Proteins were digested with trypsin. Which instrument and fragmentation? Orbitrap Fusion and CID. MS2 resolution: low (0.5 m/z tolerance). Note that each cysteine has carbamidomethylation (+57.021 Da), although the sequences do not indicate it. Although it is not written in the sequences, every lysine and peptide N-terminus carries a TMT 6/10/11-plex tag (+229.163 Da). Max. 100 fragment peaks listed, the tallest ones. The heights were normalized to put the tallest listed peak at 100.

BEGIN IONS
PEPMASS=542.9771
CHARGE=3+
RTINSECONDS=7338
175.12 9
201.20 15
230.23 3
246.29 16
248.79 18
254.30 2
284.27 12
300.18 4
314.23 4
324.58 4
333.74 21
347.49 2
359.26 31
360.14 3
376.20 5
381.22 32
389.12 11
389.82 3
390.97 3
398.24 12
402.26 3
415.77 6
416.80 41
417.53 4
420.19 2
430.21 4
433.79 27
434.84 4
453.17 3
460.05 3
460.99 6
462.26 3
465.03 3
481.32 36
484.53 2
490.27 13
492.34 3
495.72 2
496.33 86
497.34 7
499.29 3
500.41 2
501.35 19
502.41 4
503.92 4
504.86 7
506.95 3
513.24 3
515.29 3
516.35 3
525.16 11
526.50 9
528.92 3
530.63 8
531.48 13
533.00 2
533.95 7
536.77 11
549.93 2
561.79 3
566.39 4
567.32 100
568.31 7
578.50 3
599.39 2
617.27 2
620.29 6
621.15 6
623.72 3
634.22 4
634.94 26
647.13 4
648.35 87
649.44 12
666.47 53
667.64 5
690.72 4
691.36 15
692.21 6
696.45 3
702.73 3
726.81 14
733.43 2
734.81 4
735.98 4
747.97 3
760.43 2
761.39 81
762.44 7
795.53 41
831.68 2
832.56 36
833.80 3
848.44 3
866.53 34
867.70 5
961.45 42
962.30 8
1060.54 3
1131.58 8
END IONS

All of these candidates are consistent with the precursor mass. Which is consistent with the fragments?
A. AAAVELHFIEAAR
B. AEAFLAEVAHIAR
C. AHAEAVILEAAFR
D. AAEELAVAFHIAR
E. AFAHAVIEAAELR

B
Matched b and y ions by option: 5 for A, 26 for B, 5 for C, 11 for D and 3 for E.

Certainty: 0.99
Interpreted peaks:
m/z 175.12: y1
m/z 246.29: y2
m/z 248.79: y4++
m/z 284.27: y5++
m/z 333.74: y6++
m/z 359.26: y3
m/z 360.14: y3 M+1
m/z 381.22: b5++
m/z 398.24: y7++
m/z 402.26: a2
m/z 416.80: b6++
m/z 430.21: b2
m/z 433.79: y8++
m/z 481.32: b7++
m/z 490.27: y9++
m/z 496.33: y4
m/z 497.34: y4 M+1
m/z 501.35: b3
m/z 502.41: b3 M+1
m/z 530.63: b8++
m/z 566.39: b9++
m/z 567.32: y5
m/z 568.31: y5 M+1
m/z 599.39: y11++
m/z 634.94: b10++
m/z 648.35: b4
m/z 649.44: b4 M+1
m/z 666.47: y6
m/z 667.64: y6 M+1
m/z 691.36: b11++
m/z 726.81: b12++
m/z 761.39: b5
m/z 762.44: b5 M+1
m/z 795.53: y7
m/z 832.56: b6
m/z 866.53: y8
m/z 867.70: y8 M+1
m/z 961.45: b7
m/z 962.30: b7 M+1
m/z 1060.54: b8
m/z 1131.58: b9